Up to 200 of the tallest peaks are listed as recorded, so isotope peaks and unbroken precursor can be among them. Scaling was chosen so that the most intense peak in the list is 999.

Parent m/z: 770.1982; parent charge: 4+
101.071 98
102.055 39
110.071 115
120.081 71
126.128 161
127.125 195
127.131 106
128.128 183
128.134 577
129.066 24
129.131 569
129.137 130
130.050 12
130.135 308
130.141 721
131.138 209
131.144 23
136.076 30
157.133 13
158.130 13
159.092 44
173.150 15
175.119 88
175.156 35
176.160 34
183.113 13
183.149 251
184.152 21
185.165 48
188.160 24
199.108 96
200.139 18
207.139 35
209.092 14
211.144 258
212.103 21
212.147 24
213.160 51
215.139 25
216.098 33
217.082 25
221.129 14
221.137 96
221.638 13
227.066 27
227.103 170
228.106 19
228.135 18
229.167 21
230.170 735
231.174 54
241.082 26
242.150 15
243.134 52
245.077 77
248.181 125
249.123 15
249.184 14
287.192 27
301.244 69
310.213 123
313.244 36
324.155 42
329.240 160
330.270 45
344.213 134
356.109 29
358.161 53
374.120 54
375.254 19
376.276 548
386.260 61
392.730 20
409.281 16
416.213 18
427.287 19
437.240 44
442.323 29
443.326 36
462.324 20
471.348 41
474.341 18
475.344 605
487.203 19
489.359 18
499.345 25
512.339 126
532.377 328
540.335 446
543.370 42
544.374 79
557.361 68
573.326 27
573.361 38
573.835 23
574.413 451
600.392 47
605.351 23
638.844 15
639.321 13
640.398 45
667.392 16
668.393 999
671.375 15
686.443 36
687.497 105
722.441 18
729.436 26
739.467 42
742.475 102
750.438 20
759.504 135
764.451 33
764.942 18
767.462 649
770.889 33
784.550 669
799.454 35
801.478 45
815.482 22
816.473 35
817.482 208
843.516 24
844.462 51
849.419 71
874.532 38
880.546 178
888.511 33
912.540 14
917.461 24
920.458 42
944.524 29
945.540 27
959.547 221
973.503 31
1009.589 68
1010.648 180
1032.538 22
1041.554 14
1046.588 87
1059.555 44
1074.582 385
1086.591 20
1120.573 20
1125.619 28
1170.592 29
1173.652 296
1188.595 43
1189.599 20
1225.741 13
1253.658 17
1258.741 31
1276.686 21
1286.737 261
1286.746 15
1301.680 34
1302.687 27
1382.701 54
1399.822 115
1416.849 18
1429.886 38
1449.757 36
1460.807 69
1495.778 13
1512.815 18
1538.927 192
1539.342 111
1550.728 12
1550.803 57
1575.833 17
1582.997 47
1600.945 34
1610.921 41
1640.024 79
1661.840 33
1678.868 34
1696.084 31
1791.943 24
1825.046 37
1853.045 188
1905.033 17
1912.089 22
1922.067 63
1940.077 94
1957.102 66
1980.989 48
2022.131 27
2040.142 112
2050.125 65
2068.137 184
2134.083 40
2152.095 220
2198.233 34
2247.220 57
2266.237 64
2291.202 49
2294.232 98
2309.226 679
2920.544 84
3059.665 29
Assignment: (tmt)-GGPVQVLEDEELK(tmt)SQPEPLVVK(tmt) (almost certain, 99%)
Mods: a TMT 6/10/11-plex tag on the N-terminus, a TMT 6/10/11-plex tag on K13 and a TMT 6/10/11-plex tag on K22
Formula: C130[13C]12H236N29[15N]3O42
Theoretical neutral mass: 3076.7629 Da
Precursor mass error: +0.3 ppm
Share of listed intensity explained: 65%
Bonds covered: 18 of 21
Organism: Homo sapiens
Neutral mass: 3076.764 Da
Explained peaks:
101.071 → imm(Q)
102.055 → imm(E)
126.128 → reporter ion
127.125 → reporter ion
127.131 → reporter ion
128.128 → reporter ion
128.134 → reporter ion
129.131 → reporter ion
129.137 → reporter ion
130.135 → reporter ion
130.141 → reporter ion
131.138 → reporter ion
131.144 → reporter ion
183.149 → internal PL-CO
184.152 → internal PL-CO 13C
185.165 → internal VL-CO
199.108 → internal PE-CO
200.139 → internal VQ-CO
209.092 → internal PE-H2O
211.144 → internal PL
212.147 → internal PL 13C
213.160 → internal VL
215.139 → internal LE-CO
216.098 → internal SQ
217.082 → internal ED-CO
227.066 → internal ED-H2O
227.103 → internal PE
228.106 → internal PE 13C
228.135 → internal VQ
230.170 → tag ion
231.174 → tag ion 13C
243.134 → internal LE
245.077 → internal ED
287.192 → b1+
310.213 → internal PLV
324.155 → internal PEP
344.213 → b2+
356.109 → internal EDE-H2O
358.161 → internal LED
374.120 → internal EDE
376.276 → y1+
409.281 → internal PLVV
437.240 → internal PEPL
471.348 → internal LK(tmt)
475.344 → y2+
487.203 → internal LEDE
512.339 → a4+
540.335 → b4+
573.361 → internal K(tmt)SQ
574.413 → y3+
600.392 → internal ELK(tmt)
640.398 → a5+
668.393 → b5+
686.443 → internal LK(tmt)SQ
687.497 → y4+
729.436 → internal EELK(tmt)
739.467 → a6+
750.438 → b6-NH3+
767.462 → b6+
784.550 → y5+
880.546 → b7+
1009.589 → b8+
1010.648 → y7+
1074.582 → b16-NH3++
1225.741 → y9+
1253.658 → b10+
1382.701 → b11+
1495.778 → b12+
1582.997 → y10+
1696.084 → y11+
1825.046 → a13+
1853.045 → b13+
1912.089 → a14+
1922.067 → b14-H2O+
1940.077 → b14+
2040.142 → a15+
2050.125 → b15-H2O+
2068.137 → b15+
2198.233 → y15+
2266.237 → a17+
2294.232 → b17+

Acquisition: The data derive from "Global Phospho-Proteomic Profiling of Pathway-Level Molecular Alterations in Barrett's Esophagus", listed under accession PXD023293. Origin (species): Homo sapiens. Conditions of this sample: material: esophageal biopsy; multiplexed: Barrett's esophagus, paired adjacent normal and non-Barrett's control biopsies. Digest: trypsin. These spectra were measured on Q Exactive HF-X. The software merged each recognised isotope cluster into one peak at charge 1.